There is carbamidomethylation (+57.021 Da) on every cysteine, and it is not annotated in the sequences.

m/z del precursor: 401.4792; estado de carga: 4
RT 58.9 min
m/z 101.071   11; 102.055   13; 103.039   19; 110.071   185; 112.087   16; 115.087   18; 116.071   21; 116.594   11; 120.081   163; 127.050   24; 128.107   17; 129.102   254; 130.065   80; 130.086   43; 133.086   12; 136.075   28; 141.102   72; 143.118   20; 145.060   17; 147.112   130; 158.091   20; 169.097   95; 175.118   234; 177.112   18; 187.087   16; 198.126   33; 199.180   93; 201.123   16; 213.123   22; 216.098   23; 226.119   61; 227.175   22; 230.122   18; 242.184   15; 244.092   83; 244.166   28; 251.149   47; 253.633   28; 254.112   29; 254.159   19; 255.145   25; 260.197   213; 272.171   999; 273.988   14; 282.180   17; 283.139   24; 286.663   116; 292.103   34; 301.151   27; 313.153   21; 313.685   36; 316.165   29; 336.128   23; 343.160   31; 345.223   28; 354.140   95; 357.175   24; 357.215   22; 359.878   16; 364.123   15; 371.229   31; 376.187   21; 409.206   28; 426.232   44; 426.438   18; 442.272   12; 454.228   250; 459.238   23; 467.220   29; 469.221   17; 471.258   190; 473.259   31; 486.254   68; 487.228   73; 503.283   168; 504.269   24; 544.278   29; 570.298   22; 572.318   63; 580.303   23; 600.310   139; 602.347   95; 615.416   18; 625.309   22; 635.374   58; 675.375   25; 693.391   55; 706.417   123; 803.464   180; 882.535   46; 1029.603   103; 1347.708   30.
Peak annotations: [(110.071, "immonium H"), (112.087, "immonium R-NH3"), (158.091, "y1-NH3"), (175.118, "y1"), (226.119, "b2-H2O"), (254.159, "y2-H2O"), (255.145, "y2-NH3"), (272.171, "y2"), (282.180, "int PAL"), (283.139, "int NPA"), (313.153, "y5++"), (336.128, "int HTD-H2O"), (343.160, "int DLN"), (354.140, "int HTD"), (357.215, "b3"), (454.228, "b4-NH3"), (471.258, "b4"), (625.309, "y5")]
Hits:
* KDLNPALLLHTDPR (0.90)
Calculated monoisotopic mass: 1601.8889 Da
Mass error: -0.8 ppm
Matched intensity: 38%
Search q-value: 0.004
Protein match: Male fertility factor kl5 (kl-5, Q5LJN5)
Residues: 810-823
Neutral mass: 1601.888 Da

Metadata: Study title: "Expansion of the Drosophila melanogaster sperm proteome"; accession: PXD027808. Source organism: Drosophila melanogaster. Sample details: strain: w1118; material: sperm from seminal vesicles; time: 7 days old; medium: cornmeal medium. The proteins were cleaved with trypsin. Spectra were acquired on Q Exactive.